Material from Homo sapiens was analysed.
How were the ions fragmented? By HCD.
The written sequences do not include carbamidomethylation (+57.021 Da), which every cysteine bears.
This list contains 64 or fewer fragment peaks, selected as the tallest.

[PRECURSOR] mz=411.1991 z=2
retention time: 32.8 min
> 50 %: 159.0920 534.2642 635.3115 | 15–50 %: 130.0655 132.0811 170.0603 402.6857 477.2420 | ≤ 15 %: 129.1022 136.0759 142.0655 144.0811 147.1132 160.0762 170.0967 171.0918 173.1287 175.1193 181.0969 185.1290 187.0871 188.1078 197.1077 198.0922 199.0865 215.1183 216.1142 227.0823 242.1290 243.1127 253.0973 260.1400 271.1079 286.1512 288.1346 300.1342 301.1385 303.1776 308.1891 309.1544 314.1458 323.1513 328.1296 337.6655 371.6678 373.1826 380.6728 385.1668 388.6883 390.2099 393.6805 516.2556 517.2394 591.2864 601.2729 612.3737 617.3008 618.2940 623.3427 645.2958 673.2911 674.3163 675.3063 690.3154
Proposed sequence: WTGSSQR
Reliability: high
Formula: C34H52N12O12 | Calculated mass: 820.3828 Da | Error: +1.1 ppm | Bond coverage: 6 of 6 | Protein: Voltage-dependent L-type calcium channel subunit beta-3 (CACNB3, P54284) | Position in protein: 414-420 | Organism: Homo sapiens
Ions assigned: 159.09 -> W immonium, 175.12 -> y1, 260.14 -> a2, 286.15 -> y2-NH3, 288.13 -> b2, 303.18 -> y2, 309.15 -> y6-H2O++, 373.18 -> y3-NH3, 390.21 -> y3, 402.69 -> prec-NH3++, 477.24 -> y4, 516.26 -> y5-H2O, 517.24 -> y5-NH3, 534.26 -> y5, 617.30 -> y6-H2O, 635.31 -> y6